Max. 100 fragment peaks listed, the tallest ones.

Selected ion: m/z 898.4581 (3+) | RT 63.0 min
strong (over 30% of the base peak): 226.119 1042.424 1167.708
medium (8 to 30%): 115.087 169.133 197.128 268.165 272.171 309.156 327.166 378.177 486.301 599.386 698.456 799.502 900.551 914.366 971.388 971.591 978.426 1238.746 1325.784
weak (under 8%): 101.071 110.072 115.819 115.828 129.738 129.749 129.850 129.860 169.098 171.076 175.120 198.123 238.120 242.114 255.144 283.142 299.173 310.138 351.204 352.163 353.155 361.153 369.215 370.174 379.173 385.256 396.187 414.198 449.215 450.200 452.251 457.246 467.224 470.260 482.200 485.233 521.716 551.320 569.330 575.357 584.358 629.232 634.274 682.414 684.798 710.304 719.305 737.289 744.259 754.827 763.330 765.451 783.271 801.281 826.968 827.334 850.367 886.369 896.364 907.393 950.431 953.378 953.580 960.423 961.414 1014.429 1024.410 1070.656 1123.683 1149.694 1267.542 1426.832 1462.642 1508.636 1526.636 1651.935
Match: SQHEM(ox)DGLGAPQTSAPVATTVITIPR
Confidence: 99%
Theoretical neutral mass: 2692.3490 Da; Error: +1.3 ppm; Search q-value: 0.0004
Labelled peaks: {"101.071": "imm. Q", "110.072": "imm. H", "169.098": "internal AP", "169.133": "internal PV-CO", "175.120": "y1", "197.128": "internal PV", "198.123": "internal PQ-CO", "226.119": "internal PQ", "255.144": "y2-NH3", "268.165": "internal APV", "272.171": "y2", "299.173": "internal GLGA", "309.156": "internal PQT-H2O", "327.166": "internal PQT", "353.155": "b3", "369.215": "internal PVAT", "385.256": "y3", "414.198": "internal PQTS", "470.260": "internal PVATT", "482.200": "b4", "485.233": "internal PQTSA", "486.301": "y4", "521.716": "b10++", "569.330": "internal PVATTV", "575.357": "y11-H2O++", "584.358": "y11++", "599.386": "y5", "629.232": "b5", "634.274": "b12++", "684.798": "b13++", "698.456": "y6", "719.305": "b14-H2O++", "737.289": "b7-CH4SO", "744.259": "b6", "754.827": "b15-H2O++", "783.271": "b7-H2O", "799.502": "y7", "801.281": "b7", "850.367": "b8-CH4SO", "886.369": "a8", "896.364": "b8-H2O", "900.551": "y8", "907.393": "b9-CH4SO", "914.366": "b8", "953.378": "b9-H2O", "953.580": "y9-H2O", "971.388": "b9", "971.591": "y9", "978.426": "b10-CH4SO", "1014.429": "a10", "1024.410": "b10-H2O", "1042.424": "b10", "1070.656": "y10", "1149.694": "y11-H2O", "1167.708": "y11", "1238.746": "y12", "1267.542": "b12", "1325.784": "y13", "1426.832": "y14", "1508.636": "b15-H2O", "1651.935": "y16"}

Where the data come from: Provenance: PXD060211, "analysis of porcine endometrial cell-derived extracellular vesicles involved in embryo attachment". Source species: Sus scrofa domesticus. Cleaved with trypsin. Instrument = Q Exactive.